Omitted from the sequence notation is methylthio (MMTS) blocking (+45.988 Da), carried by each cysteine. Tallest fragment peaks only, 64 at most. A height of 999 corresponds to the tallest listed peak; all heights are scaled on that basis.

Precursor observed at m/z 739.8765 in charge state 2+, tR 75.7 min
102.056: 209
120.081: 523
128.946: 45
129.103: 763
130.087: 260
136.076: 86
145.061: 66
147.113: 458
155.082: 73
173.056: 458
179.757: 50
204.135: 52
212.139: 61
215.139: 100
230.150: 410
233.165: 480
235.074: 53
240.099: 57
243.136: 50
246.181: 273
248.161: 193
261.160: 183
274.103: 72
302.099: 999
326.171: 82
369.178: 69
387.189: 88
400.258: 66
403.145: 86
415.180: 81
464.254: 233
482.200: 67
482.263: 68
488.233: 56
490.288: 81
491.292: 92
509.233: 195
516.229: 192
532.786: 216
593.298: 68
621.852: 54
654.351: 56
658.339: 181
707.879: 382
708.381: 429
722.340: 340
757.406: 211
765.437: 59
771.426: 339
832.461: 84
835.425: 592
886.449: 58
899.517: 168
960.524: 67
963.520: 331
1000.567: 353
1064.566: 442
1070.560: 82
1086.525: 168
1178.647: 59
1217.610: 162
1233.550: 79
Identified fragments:
| m/z | ion |
|---|---|
| 302.10 | b3 |
| 129.10 | y1-H2O |
| 835.43 | y7 |
| 173.06 | b2 |
| 147.11 | y1 |
| 1064.57 | y9 |
| 708.38 | parent-CH4SO²⁺ iso1 |
| 230.15 | int(TK) |
| 707.88 | parent-CH4SO²⁺ |
| 1000.57 | y9-CH4SO |
| 722.34 | y6 |
| 771.43 | y7-CH4SO |
| 963.52 | y8 |
| 246.18 | y2 |
| 130.09 | y1-NH3 |
| 464.25 | y4 |
| 532.79 | y9²⁺ |
| 757.41 | b7 |
| 102.06 | Imm-E |
| 516.23 | b5 |
| 658.34 | y6-CH4SO |
| 1086.53 | b10 |
| 899.52 | y8-CH4SO |
| 215.14 | int(IT) |
| 387.19 | a4 |
| 415.18 | b4 |
| 274.10 | a3 |
| 482.26 | y8²⁺ |
| 593.30 | y5 |
| 400.26 | y4-CH4SO |
| 145.06 | a2 |
| 212.14 | int(TK-H2O) |
| 886.45 | b8 |
| 488.23 | a5 |
| 243.14 | int(EI) |
Proposed sequence: GDEITKLEEAM[+15.9949]VK, probability 99%
Mods: oxidation on M11
Calculated mass: 1477.7334 Da
Cleavages seen: 11 of 12
Source protein: Eukaryotic translation initiation factor 3 subunit C (NIP1, P32497)
Residues: 781-793
Species: Saccharomyces cerevisiae
Precursor neutral mass: 1477.738 Da

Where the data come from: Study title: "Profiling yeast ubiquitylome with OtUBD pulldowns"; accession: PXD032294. In terms of species, the sample is from Saccharomyces cerevisiae. The study tests an affinity resin built from a high-affinity ubiquitin-binding domain (OtUBD) for enriching ubiquitylated proteins from budding yeast lysates. One experiment compares OtUBD resin with a control resin under native and denaturing lysis. A second compares OtUBD-enriched ubiquitylomes of wild-type yeast with E3 ligase deletion strains (bre1Δ, pib1Δ) by label-free quantitation. Sample details: material: whole cell lysate, affinity pulldown eluate; medium: YPD; time: mid-exponential phase. Peptides were produced with trypsin as the protease. Note that the instrument was Q Exactive.